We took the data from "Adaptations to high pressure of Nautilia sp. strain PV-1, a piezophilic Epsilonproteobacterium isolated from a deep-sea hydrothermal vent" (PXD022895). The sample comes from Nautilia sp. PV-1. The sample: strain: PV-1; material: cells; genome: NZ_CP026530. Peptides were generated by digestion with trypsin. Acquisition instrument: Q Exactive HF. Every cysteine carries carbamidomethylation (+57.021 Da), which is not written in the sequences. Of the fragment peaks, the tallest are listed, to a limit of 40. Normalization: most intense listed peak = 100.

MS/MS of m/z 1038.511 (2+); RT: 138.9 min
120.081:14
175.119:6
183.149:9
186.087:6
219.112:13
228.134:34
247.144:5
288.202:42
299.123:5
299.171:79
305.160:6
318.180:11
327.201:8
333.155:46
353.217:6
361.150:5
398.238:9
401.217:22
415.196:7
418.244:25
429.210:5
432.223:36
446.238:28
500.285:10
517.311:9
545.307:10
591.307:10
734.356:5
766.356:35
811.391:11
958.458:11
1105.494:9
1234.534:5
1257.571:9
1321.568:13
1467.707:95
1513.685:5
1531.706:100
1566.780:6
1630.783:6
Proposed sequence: INAFVPLSEM[+15.9949]FGYSTDLR - 0.99
Modified residues: oxidation on M10 | Intensity explained: 89% | Bonds covered: 12 of 17 | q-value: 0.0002 | Source protein: Elongation factor G (fusA, B9L7K0) | Protein positions: 643-660 | Measured neutral mass: 2075.007 Da
Ion assignments: 120.081 immonium F; 175.119 y1; 186.087 NA internal; 219.112 AF internal; 228.134 b2; 247.144 FV internal; 288.202 y2; 299.171 b3; 318.180 AFV internal; 333.155 NAF internal; 418.244 a4; 429.210 b4-NH3; 432.223 NAFV internal; 446.238 b4; 517.311 a5; 545.307 b5; 591.307 y5; 734.356 y13-CH4SO^2+; 766.356 y13^2+; 811.391 y7; 958.458 y8; 1105.494 y9; 1234.534 y10; 1257.571 y11-CH4SO; 1321.568 y11; 1467.707 y13-CH4SO; 1513.685 y13-H2O; 1531.706 y13; 1566.780 y14-CH4SO; 1630.783 y14